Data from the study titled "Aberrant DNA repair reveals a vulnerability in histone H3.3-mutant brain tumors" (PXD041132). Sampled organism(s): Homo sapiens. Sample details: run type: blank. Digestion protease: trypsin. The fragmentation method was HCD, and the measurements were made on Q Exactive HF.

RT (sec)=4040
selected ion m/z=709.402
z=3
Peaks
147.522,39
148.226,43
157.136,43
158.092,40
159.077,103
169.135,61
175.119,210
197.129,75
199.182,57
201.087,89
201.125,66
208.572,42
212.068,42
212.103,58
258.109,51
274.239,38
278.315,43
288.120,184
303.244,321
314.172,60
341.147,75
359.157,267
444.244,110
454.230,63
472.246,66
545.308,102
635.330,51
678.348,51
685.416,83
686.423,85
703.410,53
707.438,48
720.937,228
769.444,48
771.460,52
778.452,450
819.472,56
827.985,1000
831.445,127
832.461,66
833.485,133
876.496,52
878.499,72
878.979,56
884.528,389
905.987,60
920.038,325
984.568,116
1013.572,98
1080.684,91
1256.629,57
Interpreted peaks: y1 (175.12), y12(2+) (685.42), y13(2+) (720.94), y14(2+) (778.45), y15(2+) (827.99), y16(2+) (884.53), y17(2+) (920.04), y18(2+) (984.57), b2 (159.08), b3 (288.12), b4 (359.16), b5 (472.25), y1-NH3 (158.09), y14-H2O(2+) (769.44), y15-NH3(2+) (819.47), b4-H2O (341.15), b5-H2O (454.23), a5 (444.24), internal EA (201.09), internal LS (201.13), internal GEA (258.11), internal EAI (314.17)
Peptide: TGEAIVDAALSALRQLVKDR 0.90
Calculated mass: 2125.1855 Da | Matched intensity: 66% | Protein: Protein disulfide-isomerase A6 (PDIA6, Q15084) | Precursor neutral mass: 2125.184 Da | Residues whose order the peaks leave open: T1-G2, A9-D19